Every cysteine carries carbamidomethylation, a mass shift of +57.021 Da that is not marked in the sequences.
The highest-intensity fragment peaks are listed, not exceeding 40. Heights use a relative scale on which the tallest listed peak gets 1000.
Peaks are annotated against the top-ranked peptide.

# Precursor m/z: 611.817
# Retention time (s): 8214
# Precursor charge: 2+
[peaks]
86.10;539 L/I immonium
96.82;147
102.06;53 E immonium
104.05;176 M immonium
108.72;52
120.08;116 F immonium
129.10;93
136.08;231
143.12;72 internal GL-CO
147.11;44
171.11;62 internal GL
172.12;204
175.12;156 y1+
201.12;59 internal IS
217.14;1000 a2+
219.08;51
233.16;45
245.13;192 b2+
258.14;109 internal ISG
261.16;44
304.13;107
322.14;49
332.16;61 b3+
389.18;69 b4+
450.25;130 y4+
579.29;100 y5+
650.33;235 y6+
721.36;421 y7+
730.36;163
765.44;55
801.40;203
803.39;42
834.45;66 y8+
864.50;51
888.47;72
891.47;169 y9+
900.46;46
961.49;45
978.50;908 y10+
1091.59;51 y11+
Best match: MISGLAAEGFAR
Confidence: 99%
Lower-ranked matches: none
Modifications: none; Theoretical neutral mass: 1221.6176 Da; Share of listed intensity explained: 73%; Cleavages seen: 9 of 11; Residues the ladder does not order: G9-A11

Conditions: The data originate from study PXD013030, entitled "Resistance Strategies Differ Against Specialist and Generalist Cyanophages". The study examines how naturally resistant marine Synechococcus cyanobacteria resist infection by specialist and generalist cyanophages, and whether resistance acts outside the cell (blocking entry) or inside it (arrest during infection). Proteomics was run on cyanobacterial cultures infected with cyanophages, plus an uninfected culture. Sample conditions: organism: Synechococcus; treatment: uninfected. For digestion, trypsin was used. For these measurements the instrument was Q Exactive and fragmentation was done by HCD.